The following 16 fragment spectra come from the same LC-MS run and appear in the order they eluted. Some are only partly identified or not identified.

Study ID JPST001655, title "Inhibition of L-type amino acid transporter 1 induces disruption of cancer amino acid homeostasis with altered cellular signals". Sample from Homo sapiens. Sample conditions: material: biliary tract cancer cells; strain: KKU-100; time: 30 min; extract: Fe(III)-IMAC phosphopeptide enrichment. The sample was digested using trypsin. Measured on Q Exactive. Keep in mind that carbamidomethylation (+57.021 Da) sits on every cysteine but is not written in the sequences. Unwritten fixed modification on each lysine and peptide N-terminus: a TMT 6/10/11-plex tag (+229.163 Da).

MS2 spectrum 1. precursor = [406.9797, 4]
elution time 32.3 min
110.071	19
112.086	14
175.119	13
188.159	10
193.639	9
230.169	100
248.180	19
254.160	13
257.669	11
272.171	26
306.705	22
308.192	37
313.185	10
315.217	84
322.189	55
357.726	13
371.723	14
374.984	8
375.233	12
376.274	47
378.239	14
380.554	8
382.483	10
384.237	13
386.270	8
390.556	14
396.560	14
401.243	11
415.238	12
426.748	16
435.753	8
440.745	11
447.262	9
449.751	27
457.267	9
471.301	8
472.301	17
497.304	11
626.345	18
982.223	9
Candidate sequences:
1. RQEVSS[Phospho]PRK, confident
Molecular formula: C60[13C]8H120N19[15N]2O22P
Share of listed intensity explained: 59%
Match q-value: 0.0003
Peak identities:
imm R-NH3	112.086
b1++	193.639
tag ion	230.169
internal-PR	254.160
b2++	257.669
y3-NH3++	306.705
b3-H2O++	313.185
y3++	315.217
b3++	322.189
b4++	371.723
y1	376.274
prec-H3PO4++++	382.483
b1	386.270
b5++	415.238
b6-H3PO4++	449.751
b2-NH3	497.304
b3-NH3	626.345

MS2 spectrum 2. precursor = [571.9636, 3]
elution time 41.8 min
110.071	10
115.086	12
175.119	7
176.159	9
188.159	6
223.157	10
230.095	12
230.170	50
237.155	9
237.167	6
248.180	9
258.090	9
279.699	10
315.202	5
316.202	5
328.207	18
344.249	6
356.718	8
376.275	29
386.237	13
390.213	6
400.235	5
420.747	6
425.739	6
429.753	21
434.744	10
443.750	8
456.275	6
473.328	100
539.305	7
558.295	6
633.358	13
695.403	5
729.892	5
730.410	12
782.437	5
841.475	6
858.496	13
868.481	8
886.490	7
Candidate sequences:
1. RSLS[Phospho]GSSPCPK, confident
Molecular formula: C63[13C]8H123N18[15N]2O24PS
Share of listed intensity explained: 60%
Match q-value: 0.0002
Peak identities:
internal-PC-CO	230.095
tag ion	230.170
b2++	237.155
y2++	237.167
internal-PC	258.090
b4-H3PO4++	328.207
b5-H3PO4++	356.718
y1	376.275
b6-H3PO4++	400.235
b7-H3PO4++	443.750
b2-NH3	456.275
y2	473.328
prec-H3PO4+++	539.305
y3	633.358
y4	730.410
b7-H3PO4	886.490

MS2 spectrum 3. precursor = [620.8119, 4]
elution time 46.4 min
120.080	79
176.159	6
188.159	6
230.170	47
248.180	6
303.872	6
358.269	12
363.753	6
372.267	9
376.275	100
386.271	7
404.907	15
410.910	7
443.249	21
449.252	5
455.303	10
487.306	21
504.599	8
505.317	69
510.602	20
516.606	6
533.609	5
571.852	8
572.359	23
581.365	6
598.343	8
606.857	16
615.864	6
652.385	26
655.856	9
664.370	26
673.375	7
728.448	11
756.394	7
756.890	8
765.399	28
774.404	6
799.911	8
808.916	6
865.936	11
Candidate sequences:
1. RKPS[Phospho]TSDDSDSNFEK, likely
2. RKPSTS[Phospho]DDSDSNFEK, unlikely
3. RKPST[Phospho]SDDSDSNFEK, unlikely
Peak identities, taking the likeliest candidate:
imm F	120.080
tag ion	230.170
b2-NH3++	363.753
b2++	372.267
y1	376.275
b1	386.271
b4-H3PO4++	455.303
y2-H2O	487.306
y2	505.317
b7-H3PO4++	606.857
y3	652.385
b8-H3PO4++	664.370
b10-H3PO4++	765.399
b11-H3PO4++	808.916
b12-H3PO4++	865.936

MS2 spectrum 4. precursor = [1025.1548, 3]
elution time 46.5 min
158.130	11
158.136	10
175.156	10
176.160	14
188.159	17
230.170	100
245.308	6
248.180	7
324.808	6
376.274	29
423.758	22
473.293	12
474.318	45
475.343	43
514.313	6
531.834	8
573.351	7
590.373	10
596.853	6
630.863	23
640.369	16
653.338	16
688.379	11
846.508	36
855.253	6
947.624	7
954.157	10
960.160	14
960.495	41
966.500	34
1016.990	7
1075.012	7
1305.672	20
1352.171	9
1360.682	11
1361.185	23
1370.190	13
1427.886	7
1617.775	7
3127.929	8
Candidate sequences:
1. SGKNS[Phospho]QEDSEDS[Phospho]EDKDVK, possible
2. S[Phospho]GKNSQEDSEDS[Phospho]EDKDVK, unlikely
3. SGKNSQEDS[Phospho]EDS[Phospho]EDKDVK, unlikely
Peak identities, taking the likeliest candidate:
tag ion	230.170
y1	376.274
y4++	474.318
y2	475.343
y5++	531.834
y3-NH3	573.351
y3	590.373
y7-H3PO4++	630.863
y8-H3PO4++	688.379
y4	947.624
b11-H3PO4	1617.775

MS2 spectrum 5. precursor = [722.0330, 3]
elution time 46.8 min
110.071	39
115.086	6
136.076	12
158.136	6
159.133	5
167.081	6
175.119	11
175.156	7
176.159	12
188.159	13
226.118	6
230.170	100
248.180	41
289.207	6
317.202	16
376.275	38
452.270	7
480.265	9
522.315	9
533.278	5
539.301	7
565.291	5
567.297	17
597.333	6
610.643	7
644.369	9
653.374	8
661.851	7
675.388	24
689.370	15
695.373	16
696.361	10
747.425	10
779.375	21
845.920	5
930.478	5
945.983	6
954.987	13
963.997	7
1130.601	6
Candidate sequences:
1. SYSPDGKES[Phospho]PSDK, confident
Molecular formula: C82[13C]12H150N18[15N]3O34P
Share of listed intensity explained: 55%
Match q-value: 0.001
Peak identities:
imm Y	136.076
tag ion	230.170
a1	289.207
b1	317.202
y1	376.275
a2	452.270
b2	480.265
a3	539.301
b3	567.297
b7++	597.333
y8-H3PO4++	644.369
b8++	661.851
y4	675.388
prec-H3PO4+++	689.370
b9-H3PO4++	696.361
b5	779.375
b12-H3PO4++	845.920

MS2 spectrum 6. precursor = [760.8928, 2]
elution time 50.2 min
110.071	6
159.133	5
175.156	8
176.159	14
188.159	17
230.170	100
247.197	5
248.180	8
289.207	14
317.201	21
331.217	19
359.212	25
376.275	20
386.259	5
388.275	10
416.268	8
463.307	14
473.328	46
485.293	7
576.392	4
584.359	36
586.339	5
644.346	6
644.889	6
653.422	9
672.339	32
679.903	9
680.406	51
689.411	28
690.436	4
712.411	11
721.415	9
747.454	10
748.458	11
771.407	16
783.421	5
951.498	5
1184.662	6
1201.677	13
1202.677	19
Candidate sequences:
1. SVS[Phospho]TM[Oxidation]NLSK, probable
2. SVST[Phospho]M[Oxidation]NLSK, unlikely
Molecular formula: C55[13C]8H112N13[15N]2O23PS
Share of listed intensity explained: 32%
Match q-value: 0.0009
Peak identities, taking the likeliest candidate:
tag ion	230.170
a1	289.207
b1	317.201
y1	376.275
a2	388.275
b2	416.268
y2	463.307
b3-H3PO4	485.293
y3	576.392
b4-H3PO4	586.339
y4	690.436

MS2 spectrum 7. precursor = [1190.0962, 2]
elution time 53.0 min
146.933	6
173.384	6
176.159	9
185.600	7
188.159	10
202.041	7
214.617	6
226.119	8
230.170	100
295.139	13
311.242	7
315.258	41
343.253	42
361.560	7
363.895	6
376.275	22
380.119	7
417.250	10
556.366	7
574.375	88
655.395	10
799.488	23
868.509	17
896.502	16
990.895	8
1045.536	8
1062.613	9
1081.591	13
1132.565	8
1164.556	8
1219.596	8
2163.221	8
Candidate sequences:
1. LPQSSSSESSPPS[Phospho]PQPTK, confident
Molecular formula: C93[13C]8H166N23[15N]2O38P
Share of listed intensity explained: 72%
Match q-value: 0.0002
Peak identities:
internal-PQ	226.119
tag ion	230.170
a1	315.258
b1	343.253
y1	376.275
y3-H2O	556.366
y3	574.375
b4	655.395
y5	799.488
y6-H3PO4	868.509
b8	1045.536
y8-H3PO4	1062.613
b9	1132.565
b10	1219.596

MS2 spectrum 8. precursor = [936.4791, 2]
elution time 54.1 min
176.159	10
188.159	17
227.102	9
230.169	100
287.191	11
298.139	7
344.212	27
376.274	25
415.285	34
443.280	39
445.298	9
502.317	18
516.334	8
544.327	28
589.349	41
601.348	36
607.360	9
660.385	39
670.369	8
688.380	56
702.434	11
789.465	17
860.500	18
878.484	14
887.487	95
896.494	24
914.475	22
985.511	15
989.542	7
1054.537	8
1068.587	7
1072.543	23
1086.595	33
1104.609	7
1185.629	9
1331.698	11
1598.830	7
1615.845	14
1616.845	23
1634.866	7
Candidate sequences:
1. GGVTGSPEASISGS[Phospho]K, confident
Molecular formula: C70[13C]8H133N18[15N]2O30P
Share of listed intensity explained: 85%
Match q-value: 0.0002
Peak identities:
internal-PE	227.102
tag ion	230.169
b1	287.191
internal-PEA	298.139
b2	344.212
y1	376.274
a3	415.285
b3	443.280
y2-H3PO4	445.298
y3-H3PO4	502.317
a4	516.334
b4	544.327
y4-H3PO4	589.349
b5	601.348
a6	660.385
b6-H2O	670.369
b6	688.380
y5-H3PO4	702.434
y6-H3PO4	789.465
y7-H3PO4	860.500
prec-H3PO4++	887.487
b8	914.475
b9	985.511
y8-H3PO4	989.542
b10-H2O	1054.537
b10	1072.543
y9-H3PO4	1086.595
b11	1185.629
y12-H3PO4	1331.698

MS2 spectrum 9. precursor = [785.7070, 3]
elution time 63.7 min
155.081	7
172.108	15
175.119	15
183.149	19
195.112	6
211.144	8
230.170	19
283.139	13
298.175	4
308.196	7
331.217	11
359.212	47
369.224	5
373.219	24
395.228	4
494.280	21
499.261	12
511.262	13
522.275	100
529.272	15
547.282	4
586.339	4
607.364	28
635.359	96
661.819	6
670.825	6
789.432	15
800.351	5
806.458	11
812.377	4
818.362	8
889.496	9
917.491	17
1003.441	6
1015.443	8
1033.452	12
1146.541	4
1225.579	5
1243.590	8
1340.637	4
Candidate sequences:
1. EYIPGQPPLSQSSDSS[Phospho]PTR, possible
2. EYIPGQPPLSQS[Phospho]SDSSPTR, unlikely
3. EYIPGQPPLSQSS[Phospho]DSSPTR, unlikely
4. EYIPGQPPLSQSSDS[Phospho]SPTR, unlikely
Peak identities, taking the likeliest candidate:
internal-PG	155.081
y1	175.119
internal-IP-CO	183.149
internal-PP	195.112
internal-IP	211.144
tag ion	230.170
internal-PGQ	283.139
internal-PLS	298.175
internal-PPL	308.196
a1	331.217
b1	359.212
y3	373.219
internal-PPLS	395.228
a2	494.280
b2	522.275
y5-H3PO4	529.272
a3	607.364
b3	635.359
y13-H3PO4++	670.825
b5	789.432
y8-H3PO4	818.362
a6	889.496
b6	917.491
y10-H3PO4	1033.452
y11-H3PO4	1146.541
y12-H3PO4	1243.590
y13-H3PO4	1340.637

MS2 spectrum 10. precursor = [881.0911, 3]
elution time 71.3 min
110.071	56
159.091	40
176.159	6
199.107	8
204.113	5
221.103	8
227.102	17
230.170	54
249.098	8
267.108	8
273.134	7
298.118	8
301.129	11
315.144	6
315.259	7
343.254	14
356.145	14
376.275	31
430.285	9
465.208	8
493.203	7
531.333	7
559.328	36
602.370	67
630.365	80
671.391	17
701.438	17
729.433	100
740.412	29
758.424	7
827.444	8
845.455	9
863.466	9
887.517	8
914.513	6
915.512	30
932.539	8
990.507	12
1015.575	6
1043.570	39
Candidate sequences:
1. LSEAVWQPEEHYSSS[Phospho]PEK, probable
2. LSEAVWQPEEHYSS[Phospho]SPEK, unlikely
Molecular formula: C109[13C]8H176N25[15N]2O40P
Share of listed intensity explained: 87%
Peak identities, taking the likeliest candidate:
imm H	110.071
imm W	159.091
internal-PE-CO	199.107
internal-PE	227.102
tag ion	230.170
internal-EH-H2O	249.098
internal-EH	267.108
internal-HY-CO	273.134
internal-HY	301.129
internal-WQ	315.144
a1	315.259
b1	343.254
internal-PEE	356.145
y1	376.275
b2	430.285
internal-PEEH	493.203
a3	531.333
b3	559.328
y3	602.370
b4	630.365
y4-H3PO4	671.391
a5	701.438
b5	729.433
y5-H3PO4	758.424
y6-H3PO4	845.455
a6	887.517
b6	915.512
a7	1015.575
b7	1043.570

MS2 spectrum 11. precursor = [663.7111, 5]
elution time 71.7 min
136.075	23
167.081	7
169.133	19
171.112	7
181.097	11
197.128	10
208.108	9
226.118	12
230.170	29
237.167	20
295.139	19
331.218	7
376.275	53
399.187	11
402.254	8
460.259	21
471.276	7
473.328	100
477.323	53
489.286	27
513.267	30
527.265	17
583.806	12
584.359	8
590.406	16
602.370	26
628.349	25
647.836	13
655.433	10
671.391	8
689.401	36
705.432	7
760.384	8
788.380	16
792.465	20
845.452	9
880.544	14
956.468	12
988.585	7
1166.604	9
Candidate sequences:
1. TASISSS[Phospho]PSEGTPTVGSYGCTPQS[Phospho]LPK, possible
2. TASISS[Phospho]SPSEGTPTVGSYGCTPQS[Phospho]LPK, unlikely
3. TASISSSPSEGT[Phospho]PTVGSYGCTPQS[Phospho]LPK, unlikely
Peak identities, taking the likeliest candidate:
imm Y	136.075
internal-PQ	226.118
tag ion	230.170
y2++	237.167
b1	331.218
y1	376.275
b2	402.254
b3-H2O	471.276
y2	473.328
b3	489.286
b4-H2O	584.359
b4	602.370
y4-H3PO4	655.433
b5-H2O	671.391
b5	689.401
b7-H3PO4	845.452
y6-H3PO4	880.544

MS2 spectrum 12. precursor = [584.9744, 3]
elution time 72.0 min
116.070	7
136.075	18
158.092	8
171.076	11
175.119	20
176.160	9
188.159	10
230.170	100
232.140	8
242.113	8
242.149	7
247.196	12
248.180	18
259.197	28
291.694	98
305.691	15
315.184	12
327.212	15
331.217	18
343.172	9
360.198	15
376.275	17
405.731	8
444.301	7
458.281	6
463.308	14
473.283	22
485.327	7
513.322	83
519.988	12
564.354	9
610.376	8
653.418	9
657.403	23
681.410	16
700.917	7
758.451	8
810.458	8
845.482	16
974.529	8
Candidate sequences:
1. TIS[Phospho]PAESTALLQGR, confident
Molecular formula: C69[13C]4H127N19[15N]O27P
Share of listed intensity explained: 51%
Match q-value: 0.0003
Peak identities:
y1-NH3	158.092
y1	175.119
tag ion	230.170
y2	232.140
b1	331.217
y3-NH3	343.172
y3	360.198
b2	444.301
y4	473.283
b3-H3PO4	513.322
b4-H3PO4	610.376
y6	657.403
b5-H3PO4	681.410
y7	758.451
b6-H3PO4	810.458
y8	845.482
y9	974.529

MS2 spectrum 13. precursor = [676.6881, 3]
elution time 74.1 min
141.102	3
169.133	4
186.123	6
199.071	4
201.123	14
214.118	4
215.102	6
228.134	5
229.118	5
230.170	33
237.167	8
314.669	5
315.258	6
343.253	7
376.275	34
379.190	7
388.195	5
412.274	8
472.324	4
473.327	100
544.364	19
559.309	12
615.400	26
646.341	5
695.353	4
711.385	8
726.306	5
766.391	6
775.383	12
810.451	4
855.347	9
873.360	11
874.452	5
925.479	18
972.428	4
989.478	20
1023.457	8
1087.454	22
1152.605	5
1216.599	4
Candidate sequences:
1. IS[Phospho]M[Oxidation]SEVDLNVAAPK, confident
Molecular formula: C79[13C]8H149N18[15N]2O30PS
Share of listed intensity explained: 84%
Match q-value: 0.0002
Peak identities:
internal-NV-CO	186.123
internal-EV-CO	201.123
internal-NV	214.118
internal-VD	215.102
internal-LN	228.134
internal-EV	229.118
tag ion	230.170
y2++	237.167
a1	315.258
b1	343.253
y1	376.275
b2-H3PO4	412.274
y2	473.327
y3	544.364
b3-H3PO4	559.309
y4	615.400
b4-H3PO4	646.341
b4-H2O	726.306
b5-H3PO4	775.383
b5-H2O	855.347
b5	873.360
b6-H3PO4	874.452
b6	972.428
b7-H3PO4	989.478
b7-CH4SO	1023.457
b7	1087.454
b9-H3PO4	1216.599

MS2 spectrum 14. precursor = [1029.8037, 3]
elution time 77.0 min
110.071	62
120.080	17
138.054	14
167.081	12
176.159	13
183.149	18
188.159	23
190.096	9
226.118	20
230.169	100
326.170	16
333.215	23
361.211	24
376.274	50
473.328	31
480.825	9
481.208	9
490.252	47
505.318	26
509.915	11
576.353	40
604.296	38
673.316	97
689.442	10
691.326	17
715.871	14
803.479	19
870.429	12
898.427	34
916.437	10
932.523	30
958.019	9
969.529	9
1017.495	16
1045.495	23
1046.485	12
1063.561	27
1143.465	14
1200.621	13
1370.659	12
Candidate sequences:
1. MENS[Phospho]PQFPIDGCTTHMENLAEK, confident
Molecular formula: C122[13C]8H206N31[15N]2O45PS3
Share of listed intensity explained: 75%
Peak identities:
imm H	110.071
imm F	120.080
internal-PQ	226.118
tag ion	230.169
internal-PID	326.170
a1	333.215
b1	361.211
y1	376.274
b2	490.252
y2	505.318
y3	576.353
b3	604.296
b4-H3PO4	673.316
y4	689.442
y5	803.479
b6-H3PO4	898.427
y6	932.523
b7-H3PO4	1045.495
y7	1063.561
b7	1143.465
y8	1200.621
b10-H3PO4	1370.659

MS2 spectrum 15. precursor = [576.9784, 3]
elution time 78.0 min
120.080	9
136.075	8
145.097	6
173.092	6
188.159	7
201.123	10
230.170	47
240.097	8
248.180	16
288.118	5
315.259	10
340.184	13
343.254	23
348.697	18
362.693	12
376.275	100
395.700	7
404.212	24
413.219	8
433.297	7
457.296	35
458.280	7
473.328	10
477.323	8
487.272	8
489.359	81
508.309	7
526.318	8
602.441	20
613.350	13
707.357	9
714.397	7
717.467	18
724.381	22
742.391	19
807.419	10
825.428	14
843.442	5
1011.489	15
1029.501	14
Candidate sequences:
1. LNS[Phospho]SETADLLK, likely
2. LNSS[Phospho]ETADLLK, unlikely
Peak identities, taking the likeliest candidate:
internal-TA-CO	145.097
internal-TA	173.092
tag ion	230.170
internal-TAD	288.118
a1	315.259
b1	343.254
y1	376.275
b2	457.296
y2	489.359
b3-H3PO4	526.318
y3	602.441
b4-H3PO4	613.350
y4	717.467
b5-H3PO4	742.391
b6-H3PO4	843.442
b8-H3PO4	1029.501

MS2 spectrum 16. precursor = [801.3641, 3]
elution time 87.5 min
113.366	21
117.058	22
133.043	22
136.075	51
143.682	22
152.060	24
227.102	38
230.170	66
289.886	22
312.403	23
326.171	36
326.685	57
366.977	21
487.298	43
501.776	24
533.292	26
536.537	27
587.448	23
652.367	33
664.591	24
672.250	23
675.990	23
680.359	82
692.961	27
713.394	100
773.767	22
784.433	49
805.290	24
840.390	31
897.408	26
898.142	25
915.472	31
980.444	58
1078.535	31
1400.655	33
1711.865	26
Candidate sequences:
1. AYS[Phospho]FCGTVEYMAPEVVNR, confident
Molecular formula: C100[13C]4H158N24[15N]O34PS2
Share of listed intensity explained: 48%
Peak identities:
imm C(cam)	133.043
imm Y	136.075
tag ion	230.170
internal-PEV	326.171
y4	487.298
b3-H3PO4	533.292
b4-H3PO4	680.359
y6	713.394
y7	784.433
b5-H3PO4	840.390
b6-H3PO4	897.408
y8	915.472
y9	1078.535